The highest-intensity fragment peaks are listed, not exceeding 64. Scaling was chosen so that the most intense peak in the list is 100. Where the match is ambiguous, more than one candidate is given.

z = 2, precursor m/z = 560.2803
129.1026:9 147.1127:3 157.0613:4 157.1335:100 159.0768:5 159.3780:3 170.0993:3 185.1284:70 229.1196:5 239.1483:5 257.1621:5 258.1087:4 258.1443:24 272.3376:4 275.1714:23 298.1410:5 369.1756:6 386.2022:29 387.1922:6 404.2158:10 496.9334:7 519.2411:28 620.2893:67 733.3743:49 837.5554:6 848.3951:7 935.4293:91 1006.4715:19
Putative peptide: LASDITDEQK (0.99)
Modified residues: none
Molecular formula: C46H78N12O20
Error: +0.5 ppm
From protein: Ribosyldihydronicotinamide dehydrogenase [quinone] (NQO2, P16083)
Location: 81-90
Ions assigned: 157.1335: a2 | 935.4293: y8 | 185.1284: b2 | 620.2893: y5 | 733.3743: y6 | 386.2022: y3-H2O | 519.2411: y4 | 258.1443: y2-NH3 | 275.1714: y2 | 1006.4715: y9 | 404.2158: y3 | 129.1026: y1-H2O | 848.3951: y7 | 369.1756: b4-H2O | 387.1922: b4 | 257.1621: y2-H2O | 229.1196: DI internal | 159.0768: AS internal | 258.1087: EQ internal | 147.1127: y1

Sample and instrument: Species: Homo sapiens. Fragmentation was carried out by HCD.